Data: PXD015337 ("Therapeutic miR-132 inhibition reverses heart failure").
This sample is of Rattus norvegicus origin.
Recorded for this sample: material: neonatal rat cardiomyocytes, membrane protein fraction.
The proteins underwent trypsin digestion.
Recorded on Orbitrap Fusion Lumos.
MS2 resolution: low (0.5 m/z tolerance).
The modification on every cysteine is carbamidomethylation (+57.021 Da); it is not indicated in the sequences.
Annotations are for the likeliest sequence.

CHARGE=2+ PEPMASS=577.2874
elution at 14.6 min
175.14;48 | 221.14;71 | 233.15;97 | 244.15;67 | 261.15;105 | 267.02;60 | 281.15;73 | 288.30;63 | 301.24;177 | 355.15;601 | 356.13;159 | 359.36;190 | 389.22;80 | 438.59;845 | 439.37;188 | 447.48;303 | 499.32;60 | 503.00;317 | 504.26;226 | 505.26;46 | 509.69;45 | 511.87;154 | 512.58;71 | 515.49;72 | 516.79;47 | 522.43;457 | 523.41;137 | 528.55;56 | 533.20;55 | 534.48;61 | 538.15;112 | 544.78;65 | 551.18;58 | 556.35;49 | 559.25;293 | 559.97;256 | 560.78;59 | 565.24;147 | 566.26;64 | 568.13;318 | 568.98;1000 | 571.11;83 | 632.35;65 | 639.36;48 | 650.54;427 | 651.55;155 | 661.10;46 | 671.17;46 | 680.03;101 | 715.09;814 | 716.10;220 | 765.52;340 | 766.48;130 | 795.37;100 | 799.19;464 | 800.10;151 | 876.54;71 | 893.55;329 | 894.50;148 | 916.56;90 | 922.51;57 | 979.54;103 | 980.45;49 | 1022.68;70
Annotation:
| m/z | ion |
|---|---|
| 175.14 | y1 +R |
| 288.30 | y2 +L |
| 359.36 | y3 +A |
| 522.43 | y4 +Y |
| 650.54 | y5 +K |
| 765.52 | y6 +D |
| 893.55 | y7 +Q |
| 447.48 | y7^2 |
| 1022.68 | y8 +E |
| 511.87 | y8^2 |
| 261.15 | b2 +ME |
| 389.22 | b3 +Q |
| 504.26 | b4 +D |
| 632.35 | b5 +K |
| 795.37 | b6 +Y |
| 979.54 | b8 +AL |
| 876.54 | y7-NH3 |
| 233.15 | a2 |
| 568.13 | prec-H2O^2 |
| 505.26 | b4+i |
| 523.41 | y4+i |
| 651.55 | y5+i |
| 766.48 | y6+i |
| 894.50 | y7+i |
| 980.45 | b8+i |
Putative IDs:
1. MEQDKYALR, probability 99%
Mods: none
Molecular formula: C49H80N14O16S
Calculated mass: 1152.5597 Da
Mass error: +0.4 ppm
Matched intensity: 37%
Bond coverage: 8 of 8
Protein: Trifunctional enzyme subunit beta, mitochondrial (Hadhb, Q60587)
Species: Rattus norvegicus
Precursor neutral mass: 1152.560 Da